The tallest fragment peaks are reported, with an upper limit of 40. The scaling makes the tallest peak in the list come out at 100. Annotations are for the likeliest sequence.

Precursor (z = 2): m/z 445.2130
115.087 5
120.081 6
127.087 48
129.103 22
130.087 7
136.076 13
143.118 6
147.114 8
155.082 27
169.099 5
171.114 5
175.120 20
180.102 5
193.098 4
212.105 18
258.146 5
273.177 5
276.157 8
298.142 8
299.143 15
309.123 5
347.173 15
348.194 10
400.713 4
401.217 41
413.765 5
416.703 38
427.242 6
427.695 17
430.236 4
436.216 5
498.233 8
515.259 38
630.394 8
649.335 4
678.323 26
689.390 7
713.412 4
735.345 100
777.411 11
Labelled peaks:
735.345 → y6
127.087 → a2
401.217 → y3
515.259 → y4
416.703 → y7++
155.082 → b2
678.323 → y5
175.120 → y1
212.105 → b3
136.076 → Imm-Y
498.233 → y4-NH3
What it could be:
* GPGYNPER (prob. 99%)
Modifications: none | Molecular formula: C38H56N12O13 | Error: +2.8 ppm | Cleavages seen: 6 of 7 | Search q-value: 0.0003 | Stretches of unproven order: P6-E7

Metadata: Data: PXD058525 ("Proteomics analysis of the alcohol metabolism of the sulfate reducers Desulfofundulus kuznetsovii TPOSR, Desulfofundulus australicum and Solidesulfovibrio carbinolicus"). Experimental condition: material: cells; genotype: wild type; treatment: electron donor: methanol; dose: 20 mM; medium: sulfate basal medium with cobalt and vitamin B12; time: mid-exponential phase. Enzymatic digestion was performed using trypsin. Run on Orbitrap Exploris 480, fragmented with HCD.